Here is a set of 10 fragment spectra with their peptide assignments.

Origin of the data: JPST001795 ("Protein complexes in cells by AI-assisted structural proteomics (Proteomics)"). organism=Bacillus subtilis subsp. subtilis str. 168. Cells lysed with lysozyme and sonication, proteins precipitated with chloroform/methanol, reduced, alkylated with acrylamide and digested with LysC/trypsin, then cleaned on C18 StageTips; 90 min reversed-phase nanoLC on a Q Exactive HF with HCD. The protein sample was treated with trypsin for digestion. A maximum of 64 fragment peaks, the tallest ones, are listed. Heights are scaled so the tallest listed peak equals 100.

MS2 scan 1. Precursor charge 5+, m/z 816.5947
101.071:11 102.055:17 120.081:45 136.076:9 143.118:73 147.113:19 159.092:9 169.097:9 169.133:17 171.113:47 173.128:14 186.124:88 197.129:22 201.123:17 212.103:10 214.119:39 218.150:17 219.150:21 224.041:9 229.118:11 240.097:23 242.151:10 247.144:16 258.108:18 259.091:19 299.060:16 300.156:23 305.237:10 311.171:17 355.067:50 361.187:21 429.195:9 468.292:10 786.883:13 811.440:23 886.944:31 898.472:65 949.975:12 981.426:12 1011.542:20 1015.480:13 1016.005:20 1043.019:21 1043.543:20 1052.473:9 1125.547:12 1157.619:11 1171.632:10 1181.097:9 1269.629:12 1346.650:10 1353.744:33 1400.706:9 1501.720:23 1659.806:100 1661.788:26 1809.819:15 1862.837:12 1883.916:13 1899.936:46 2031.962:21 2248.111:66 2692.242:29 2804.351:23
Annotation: y1 +K at 147.113 | y2 +A at 218.150 | y4 +HL at 468.292 | y8 at 811.440 | y9 +S at 898.472 | y10 +I at 1011.542 | y18 at 1899.936 | b2 +GL at 171.113 | b3 +E at 300.156 | b4 +E at 429.195 | b17 at 1809.819 | y2-NH3 at 201.123 | b18-H2O at 1862.837 | a2 at 143.118 | int AAA at 214.119 | int AAV at 242.151 | imm. Q at 101.071 | imm. E at 102.055
Candidates, best first:
1) GLEESIESINQHTDGQAAAVEQISATMQEISGSAQHLAK (90%)
Precursor neutral mass: 4077.937 Da

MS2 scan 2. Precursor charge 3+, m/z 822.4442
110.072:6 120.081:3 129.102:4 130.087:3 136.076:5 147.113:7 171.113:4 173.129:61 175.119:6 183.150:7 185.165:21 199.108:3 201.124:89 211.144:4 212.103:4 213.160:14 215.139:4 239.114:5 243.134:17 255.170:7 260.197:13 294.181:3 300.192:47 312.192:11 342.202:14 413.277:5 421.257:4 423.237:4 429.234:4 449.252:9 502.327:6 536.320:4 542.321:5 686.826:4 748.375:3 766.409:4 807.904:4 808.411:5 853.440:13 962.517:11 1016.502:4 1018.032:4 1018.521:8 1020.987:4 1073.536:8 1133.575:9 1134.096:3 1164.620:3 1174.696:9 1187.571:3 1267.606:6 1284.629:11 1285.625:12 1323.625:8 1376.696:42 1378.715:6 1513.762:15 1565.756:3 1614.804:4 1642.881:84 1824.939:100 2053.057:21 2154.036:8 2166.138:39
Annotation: y1 +K at 147.113 | y2 +L at 260.197 | y4 +LE at 502.327 | y10 at 1164.620 | y12 +PD at 1376.696 | y13 +H at 1513.762 | y14 +T at 1614.804 | y14++ at 807.904 | y16 +PI at 1824.939 | y17++ +V at 962.517 | y18 +E at 2053.057 | y19 +I at 2166.138 | b2 +SL at 201.124 | b3 +V at 300.192 | b4 +I at 413.277 | b5 +E at 542.321 | y1-H2O at 129.102 | y1-NH3 at 130.087 | y13-H2O++ at 748.375 | y18-H2O++ at 1018.032 | y18-NH3++ at 1018.521 | b10-H2O++ at 536.320 | a2 at 173.129 | int PI-CO at 183.150 | int LV-CO at 185.165 | int PI at 211.144 | int LV at 213.160 | int IT at 215.139 | int TH at 239.114 | int IE at 243.134 | int PIT-H2O at 294.181 | int PIT at 312.192 | int VIE at 342.202 | int PITH at 449.252 | imm. H at 110.072 | imm. F at 120.081 | y14++ iso1 at 808.411
Candidates, best first:
1) SLVIEVPITHPDIEAFSDLELK (99%)
Precursor neutral mass: 2464.311 Da

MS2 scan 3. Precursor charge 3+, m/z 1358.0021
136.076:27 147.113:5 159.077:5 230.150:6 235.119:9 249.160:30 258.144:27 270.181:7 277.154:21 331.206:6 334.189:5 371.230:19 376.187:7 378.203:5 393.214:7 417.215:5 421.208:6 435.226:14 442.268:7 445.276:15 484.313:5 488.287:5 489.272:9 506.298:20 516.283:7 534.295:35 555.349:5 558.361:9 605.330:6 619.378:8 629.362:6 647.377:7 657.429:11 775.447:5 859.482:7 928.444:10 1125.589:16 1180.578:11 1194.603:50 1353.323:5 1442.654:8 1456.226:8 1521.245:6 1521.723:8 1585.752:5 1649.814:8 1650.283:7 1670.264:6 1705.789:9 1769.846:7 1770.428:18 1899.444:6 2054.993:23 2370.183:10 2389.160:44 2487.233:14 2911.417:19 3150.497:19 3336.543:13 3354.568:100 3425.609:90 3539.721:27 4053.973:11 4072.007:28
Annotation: y1 +K at 147.113 | y4 +GQL at 445.276 | y5 +L at 558.361 | y6 +V at 657.429 | y8 +SD at 859.482 | y10 +EH at 1125.589 | y13 +SDD at 1442.654 | y19 at 2054.993 | y22++ +PHV at 1194.603 | y23 +V at 2487.233 | y26 +YNF at 2911.417 | y26++ at 1456.226 | y30 at 3354.568 | y31 +A at 3425.609 | y32++ +L at 1769.846 | b2 +LY at 277.154 | b3 +T at 378.203 | b4 +G at 435.226 | b5 +V at 534.295 | b6 +L at 647.377 | b8 +AG at 775.447 | b14 at 1585.752 | y3-NH3 at 371.230 | y22-H2O at 2370.183 | y28-H2O at 3150.497 | y30-H2O at 3336.543 | b4-H2O at 417.215 | b5-H2O at 516.283 | b6-H2O at 629.362 | a2 at 249.160 | a5 at 506.298 | a6 at 619.378 | p at 4072.007 | int TG at 159.077 | int PH at 235.119 | int TGV at 258.144 | int GVL at 270.181 | int VPH at 334.189 | int YTGV at 421.208 | imm. Y at 136.076
Candidates, best first:
1) LYTGVLAGEQEYNFVPHVTVGQNLSDDEHSDVLGQLK (99%)
Precursor neutral mass: 4070.984 Da

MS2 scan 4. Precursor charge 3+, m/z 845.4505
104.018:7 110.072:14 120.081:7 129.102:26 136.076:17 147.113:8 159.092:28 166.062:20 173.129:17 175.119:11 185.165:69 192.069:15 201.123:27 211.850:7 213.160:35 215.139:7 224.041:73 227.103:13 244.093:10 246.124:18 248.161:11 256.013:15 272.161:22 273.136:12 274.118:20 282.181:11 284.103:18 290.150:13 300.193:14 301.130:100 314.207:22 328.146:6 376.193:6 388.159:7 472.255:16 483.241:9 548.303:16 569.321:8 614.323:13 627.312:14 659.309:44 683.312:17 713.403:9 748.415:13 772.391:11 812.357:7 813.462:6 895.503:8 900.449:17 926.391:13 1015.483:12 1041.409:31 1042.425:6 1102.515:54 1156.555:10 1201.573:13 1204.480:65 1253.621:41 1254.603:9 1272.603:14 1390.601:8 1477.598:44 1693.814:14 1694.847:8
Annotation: y1 +K at 147.113 | y2 +T at 248.161 | y5 +TAQ at 548.303 | y7 +TV at 748.415 | y8 +F at 895.503 | y10 +SC[+71.0371] at 1156.555 | y11 +P at 1253.621 | y11++ at 627.312 | y15 at 1693.814 | b2 +YH at 301.130 | b3 +S at 388.159 | b5 +LI at 614.323 | b6 +V at 713.403 | y1-H2O at 129.102 | b4-H2O at 483.241 | a2 at 273.136 | int VTA at 272.161 | int SLI at 314.207 | imm. H at 110.072 | imm. F at 120.081 | imm. Y at 136.076
Candidates, best first:
1) YHSLIVKPETLPSC[+71.0371]FTVTAQTK (90%)
Precursor neutral mass: 2533.330 Da

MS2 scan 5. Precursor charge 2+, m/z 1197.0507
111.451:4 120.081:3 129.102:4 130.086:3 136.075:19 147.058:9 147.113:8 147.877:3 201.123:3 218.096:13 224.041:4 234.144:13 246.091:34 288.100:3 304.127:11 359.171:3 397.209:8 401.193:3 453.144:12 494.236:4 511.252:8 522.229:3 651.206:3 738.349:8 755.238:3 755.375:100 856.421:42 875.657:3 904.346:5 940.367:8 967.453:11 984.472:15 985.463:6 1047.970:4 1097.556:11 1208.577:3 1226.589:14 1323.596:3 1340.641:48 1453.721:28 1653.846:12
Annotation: y1 +K at 147.113 | y2 +S at 234.144 | y3 +Y at 397.209 | y4 +N at 511.252 | y6 +PF at 755.375 | y7 +T at 856.421 | y8 +Q at 984.472 | y9 +I at 1097.556 | y10 +E at 1226.589 | y11 +N at 1340.641 | y12 +I at 1453.721 | y14 +SL at 1653.846 | b2 +AC[+71.0371] at 246.091 | b8 at 940.367 | y1-H2O at 129.102 | y1-NH3 at 130.086 | y6-NH3 at 738.349 | y8-NH3 at 967.453 | y10-H2O at 1208.577 | y11-NH3 at 1323.596 | a2 at 218.096 | int SL at 201.123 | int PFN at 359.171 | int C[+71.0371]YD at 453.144 | imm. F at 120.081 | imm. Y at 136.075
Candidates, best first:
1) AC[+71.0371]YDSESLINEIQTPFNYSK (90%)
Precursor neutral mass: 2392.087 Da

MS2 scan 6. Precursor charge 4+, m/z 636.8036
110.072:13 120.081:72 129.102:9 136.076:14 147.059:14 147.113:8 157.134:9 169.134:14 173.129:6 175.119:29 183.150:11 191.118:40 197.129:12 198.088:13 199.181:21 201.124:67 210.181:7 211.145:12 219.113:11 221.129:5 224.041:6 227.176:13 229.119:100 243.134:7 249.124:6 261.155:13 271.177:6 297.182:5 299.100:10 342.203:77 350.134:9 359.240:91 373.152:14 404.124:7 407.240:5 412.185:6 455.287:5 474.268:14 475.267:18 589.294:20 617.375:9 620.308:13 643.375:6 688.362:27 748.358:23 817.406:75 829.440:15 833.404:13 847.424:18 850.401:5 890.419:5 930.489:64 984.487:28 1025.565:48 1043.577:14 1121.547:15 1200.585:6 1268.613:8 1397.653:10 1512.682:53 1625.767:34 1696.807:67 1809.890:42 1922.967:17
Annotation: y1 +R at 175.119 | y4 +VNS at 475.267 | y7 +SAD at 748.358 | y8 +V at 847.424 | y9 +H at 984.487 | y10 +H at 1121.547 | y11 +F at 1268.613 | y12 +E at 1397.653 | y13 +D at 1512.682 | y14 +I at 1625.767 | y15 +A at 1696.807 | y16 +L at 1809.890 | y17 +L at 1922.967 | b2 +AF at 219.113 | b15-NH3++ at 890.419 | a2 at 191.118 | int DNC[+71.0371] at 404.124 | imm. H at 110.072 | imm. F at 120.081
Candidates, best first:
1) AFDNC[+71.0371]LLAIDEFHHVSADVNSR (90%)
Precursor neutral mass: 2543.185 Da

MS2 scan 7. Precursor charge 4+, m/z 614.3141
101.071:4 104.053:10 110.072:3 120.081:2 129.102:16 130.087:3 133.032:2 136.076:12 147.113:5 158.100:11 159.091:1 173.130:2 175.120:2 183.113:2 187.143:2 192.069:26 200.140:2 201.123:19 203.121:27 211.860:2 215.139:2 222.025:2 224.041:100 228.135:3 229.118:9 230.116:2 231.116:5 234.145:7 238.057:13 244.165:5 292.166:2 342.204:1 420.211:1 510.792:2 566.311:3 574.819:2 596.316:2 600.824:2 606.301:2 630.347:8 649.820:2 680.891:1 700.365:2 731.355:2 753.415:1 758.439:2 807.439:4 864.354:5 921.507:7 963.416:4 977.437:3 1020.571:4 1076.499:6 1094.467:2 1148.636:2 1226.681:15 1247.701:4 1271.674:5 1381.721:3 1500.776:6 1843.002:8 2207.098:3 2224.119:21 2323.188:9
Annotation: y1 +K at 147.113 | y2 +S at 234.145 | y4 +GE at 420.211 | y6 +PI at 630.347 | y7 +K at 758.439 | y8 +Y at 921.507 | y9 +V at 1020.571 | y9++ at 510.792 | y10 +Q at 1148.636 | y10++ at 574.819 | y11 +V at 1247.701 | y12++ +I at 680.891 | y19 at 2224.119 | y20 +V at 2323.188 | b2 +MV at 231.116 | b9 at 1094.467 | y1-H2O at 129.102 | y1-NH3 at 130.087 | y10-NH3++ at 566.311 | y19-NH3 at 2207.098 | a2 at 203.121 | imm. Q at 101.071 | imm. M at 104.053 | imm. Y at 136.076
Candidates, best first:
1) MVYREENGDIVQVYKPIGESK (99%)
Precursor neutral mass: 2453.227 Da

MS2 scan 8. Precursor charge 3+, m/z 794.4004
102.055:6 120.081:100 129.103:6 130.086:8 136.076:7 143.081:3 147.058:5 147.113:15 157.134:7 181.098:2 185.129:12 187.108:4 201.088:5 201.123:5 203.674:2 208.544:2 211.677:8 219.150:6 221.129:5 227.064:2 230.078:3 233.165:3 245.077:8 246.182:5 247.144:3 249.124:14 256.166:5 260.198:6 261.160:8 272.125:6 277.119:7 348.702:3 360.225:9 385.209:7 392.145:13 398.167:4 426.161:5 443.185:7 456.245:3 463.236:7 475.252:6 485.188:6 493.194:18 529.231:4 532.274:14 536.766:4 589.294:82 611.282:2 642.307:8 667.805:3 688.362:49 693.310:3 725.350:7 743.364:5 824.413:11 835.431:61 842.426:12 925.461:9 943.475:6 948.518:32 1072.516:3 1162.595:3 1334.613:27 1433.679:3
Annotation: y1 +K at 147.113 | y2 +V at 246.182 | y3 +N at 360.225 | y4 +D at 475.252 | y5 +G at 532.274 | y6 +G at 589.294 | y7 +V at 688.362 | y8 +F at 835.431 | y9 +L at 948.518 | b2 +LA at 185.129 | b3 +A at 256.166 | b4 +E at 385.209 | b5 +A at 456.245 | b7 +GE at 642.307 | b8 +T at 743.364 | b9 +V at 842.426 | b10 +T at 943.475 | b13 +FED at 1334.613 | b14 +V at 1433.679 | y1-H2O at 129.103 | y1-NH3 at 130.086 | b8-H2O at 725.350 | b9-H2O at 824.413 | b10-H2O at 925.461 | a2 at 157.134 | int AA at 143.081 | int AE at 201.088 | int TV at 201.123 | int FV-CO at 219.150 | int TF-CO at 221.129 | int ED-H2O at 227.064 | int DN at 230.078 | int LF-CO at 233.165 | int ED at 245.077 | int FV at 247.144 | int TF at 249.124 | int LF at 261.160 | int AAE at 272.125 | int FE at 277.119 | int FED at 392.145 | int TFED at 493.194 | imm. E at 102.055 | imm. F at 120.081
Candidates, best first:
1) LAAEAGETVTFEDVLFVGGDNVK (99%)
Precursor neutral mass: 2380.179 Da

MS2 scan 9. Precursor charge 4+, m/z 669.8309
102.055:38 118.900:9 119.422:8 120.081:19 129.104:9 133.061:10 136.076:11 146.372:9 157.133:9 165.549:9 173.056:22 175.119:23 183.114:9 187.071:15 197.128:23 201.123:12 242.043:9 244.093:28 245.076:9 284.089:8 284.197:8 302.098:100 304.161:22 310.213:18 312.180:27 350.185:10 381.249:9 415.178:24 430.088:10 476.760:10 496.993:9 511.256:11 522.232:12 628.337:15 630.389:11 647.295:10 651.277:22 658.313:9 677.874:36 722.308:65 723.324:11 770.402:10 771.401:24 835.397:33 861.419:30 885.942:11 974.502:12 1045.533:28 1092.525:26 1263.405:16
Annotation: y1 +R at 175.119 | y2 +E at 304.161 | y4 +AM(ox) at 522.232 | y5 +E at 651.277 | y6 +A at 722.308 | y7 +I at 835.397 | y10 +GSL at 1092.525 | b6 at 628.337 | b8 +AA at 770.402 | y6-CH4SO at 658.313 | y7-CH4SO at 771.401 | b5-H2O at 511.256 | a1 at 102.055 | int EEVG at 415.178
Candidates, best first:
1) ESIAQVAAISAADEEVGSLIAEAM(ox)ER (90%)
Precursor neutral mass: 2675.294 Da

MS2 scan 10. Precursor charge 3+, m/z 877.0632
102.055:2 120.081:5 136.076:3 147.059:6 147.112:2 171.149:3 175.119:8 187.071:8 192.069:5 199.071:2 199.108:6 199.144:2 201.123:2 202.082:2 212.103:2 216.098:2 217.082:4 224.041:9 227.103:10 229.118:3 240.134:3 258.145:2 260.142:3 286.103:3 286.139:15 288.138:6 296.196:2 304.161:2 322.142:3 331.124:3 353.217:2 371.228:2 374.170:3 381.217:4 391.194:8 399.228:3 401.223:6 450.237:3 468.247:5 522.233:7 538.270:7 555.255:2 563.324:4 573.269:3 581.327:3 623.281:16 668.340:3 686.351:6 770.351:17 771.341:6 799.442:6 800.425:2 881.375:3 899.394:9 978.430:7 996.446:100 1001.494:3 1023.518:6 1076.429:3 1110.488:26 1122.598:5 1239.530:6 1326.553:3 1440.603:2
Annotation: y1 +R at 175.119 | y2 +E at 304.161 | y3 +S at 391.194 | y4 +M at 522.233 | y5 +T at 623.281 | y6 +F at 770.351 | y7 +E at 899.394 | y8 +P at 996.446 | y9 +N at 1110.488 | y10 +E at 1239.530 | y11 +S at 1326.553 | y12 +N at 1440.603 | b2 +EG at 187.071 | b3 +V at 286.139 | b4 +L at 399.228 | b5 +C[+71.0371] at 573.269 | b6 +L at 686.351 | b7 +L at 799.442 | b9 +SD at 1001.494 | y3-NH3 at 374.170 | y7-H2O at 881.375 | y8-H2O at 978.430 | b4-H2O at 381.217 | b5-H2O at 555.255 | b6-H2O at 668.340 | a1 at 102.055 | a3 at 258.145 | a4 at 371.228 | int SE-H2O at 199.071 | int PE-CO at 199.108 | int LS at 201.123 | int NS at 202.082 | int NP at 212.103 | int TN at 216.098 | int SE at 217.082 | int PE at 227.103 | int LC[+71.0371]-CO at 260.142 | int LC[+71.0371] at 288.138 | int NSE at 331.124 | int LC[+71.0371]L at 401.223 | imm. F at 120.081
Candidates, best first:
1) EGVLC[+71.0371]LLSDSTNSENPEFTMSER (90%)
Precursor neutral mass: 2628.168 Da